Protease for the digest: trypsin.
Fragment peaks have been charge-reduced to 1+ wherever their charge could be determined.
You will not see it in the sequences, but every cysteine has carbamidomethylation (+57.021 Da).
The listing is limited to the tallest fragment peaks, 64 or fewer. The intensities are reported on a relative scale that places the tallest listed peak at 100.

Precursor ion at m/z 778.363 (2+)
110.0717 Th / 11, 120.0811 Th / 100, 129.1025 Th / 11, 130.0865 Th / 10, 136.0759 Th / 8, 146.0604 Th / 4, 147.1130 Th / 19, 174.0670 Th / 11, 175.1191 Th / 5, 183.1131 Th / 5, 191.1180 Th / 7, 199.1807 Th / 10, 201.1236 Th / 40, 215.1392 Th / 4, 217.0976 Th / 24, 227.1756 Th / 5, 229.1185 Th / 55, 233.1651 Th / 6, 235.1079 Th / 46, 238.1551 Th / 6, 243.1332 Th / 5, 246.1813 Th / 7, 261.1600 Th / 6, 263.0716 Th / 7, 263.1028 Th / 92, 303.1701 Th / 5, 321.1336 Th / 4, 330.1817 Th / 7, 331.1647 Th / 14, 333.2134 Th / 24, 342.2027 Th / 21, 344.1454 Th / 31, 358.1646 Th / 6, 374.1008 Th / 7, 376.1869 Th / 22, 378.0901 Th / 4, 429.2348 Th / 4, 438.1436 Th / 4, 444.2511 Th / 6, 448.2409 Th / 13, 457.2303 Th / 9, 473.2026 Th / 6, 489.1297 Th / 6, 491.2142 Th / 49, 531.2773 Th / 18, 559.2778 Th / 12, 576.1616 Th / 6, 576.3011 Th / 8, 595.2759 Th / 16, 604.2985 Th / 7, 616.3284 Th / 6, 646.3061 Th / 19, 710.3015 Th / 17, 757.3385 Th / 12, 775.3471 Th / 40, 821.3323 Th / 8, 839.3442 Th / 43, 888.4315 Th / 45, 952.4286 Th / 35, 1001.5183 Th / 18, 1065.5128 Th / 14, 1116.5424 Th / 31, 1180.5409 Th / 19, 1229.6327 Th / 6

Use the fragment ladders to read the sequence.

The precursor at m/z 778.363, charge 2+, has a neutral mass of 1554.711 Da.

The y series is read from the C-terminus and starts from water plus a proton (19.018):
y1 147.1130: +128.0952 = K
y2 246.1813: +99.0683 = V
y3 333.2134: +87.0321 = S
y4 448.2409: +115.0275 = D
y5 595.2759: +147.0350 = M(+15.99)
y6 710.3015: +115.0256 = D
y7 839.3442: +129.0427 = E
y8 952.4286: +113.0844 = L/I
y9 1065.5128: +113.0842 = L/I
y10 1180.5409: +115.0281 = D
Step from the final y ion to the whole peptide (MH+): 375.18 = a stretch that the mass alone does not identify

With a proton (1.007) as the starting point, the b ladder from the N-terminus reads:
b2 263.1028: +262.0955 = a mass that would fit D + F, or M + M
b3 376.1869: +113.0841 = L/I
b4 491.2142: +115.0273 = D
b5 604.2985: +113.0843 = L/I

These steps get as far as [262.0955 Da]LDLLEDM(ox)DSVK, leaving the gaps open. Read L as L or I.

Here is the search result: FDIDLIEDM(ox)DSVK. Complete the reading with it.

- FD: calculated 262.095, observed 262.0955
Its calculated mass is 1554.712 Da, and the precursor gives 1554.711.

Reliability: very high, 99%
Ion assignments:
| m/z | ion |
|---|---|
| 120.0811 | immonium F |
| 129.1025 | y(1)-H2O |
| 130.0865 | y(1)-NH3 |
| 147.1130 | y(1) |
| 199.1807 | internal LI-CO |
| 201.1236 | internal DI-CO |
| 215.1392 | internal IE-CO |
| 227.1756 | internal LI |
| 229.1185 | internal DI |
| 235.1079 | a(2) |
| 243.1332 | internal IE |
| 246.1813 | y(2) |
| 263.0716 | internal DM(ox) |
| 263.1028 | b(2) |
| 333.2134 | y(3) |
| 342.2027 | internal IDL |
| 344.1454 | internal DID |
| 376.1869 | b(3) |
| 448.2409 | y(4) |
| 457.2303 | internal DIDL |
| 473.2026 | b(4)-H2O |
| 491.2142 | b(4) |
| 531.2773 | y(5)-CH4SO |
| 576.3011 | a(5) |
| 595.2759 | y(5) |
| 604.2985 | b(5) |
| 646.3061 | y(6)-CH4SO |
| 710.3015 | y(6) |
| 775.3471 | y(7)-CH4SO |
| 821.3323 | y(7)-H2O |
| 839.3442 | y(7) |
| 888.4315 | y(8)-CH4SO |
| 952.4286 | y(8) |
| 1001.5183 | y(9)-CH4SO |
| 1065.5128 | y(9) |
| 1116.5424 | y(10)-CH4SO |
| 1180.5409 | y(10) |
| 1229.6327 | y(11)-CH4SO |